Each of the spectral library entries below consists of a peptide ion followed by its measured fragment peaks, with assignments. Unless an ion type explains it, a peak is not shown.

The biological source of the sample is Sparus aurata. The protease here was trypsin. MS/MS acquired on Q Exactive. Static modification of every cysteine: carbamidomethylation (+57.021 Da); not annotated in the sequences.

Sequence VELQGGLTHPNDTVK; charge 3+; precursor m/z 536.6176
129.102(759) y(1)-H2O,130.085(387) y(1)-NH3,
143.117(181) GL-CO internal,147.112(692) y(1),
171.112(147) GL internal,197.127(146) LT-H2O internal,
201.122(999) a(2),215.138(190) LT internal,
229.117(967) b(2),242.148(300) LQ internal,
347.226(131) y(3),569.791(301) y(11)(2+),
624.816(170) y(12)-H2O(2+),625.310(454) y(12)-NH3(2+),
673.347(841) y(6),690.365(184) y(13)(2+),
810.405(169) y(7),911.453(121) y(8),
1138.578(240) y(11)
Est. probability: 99%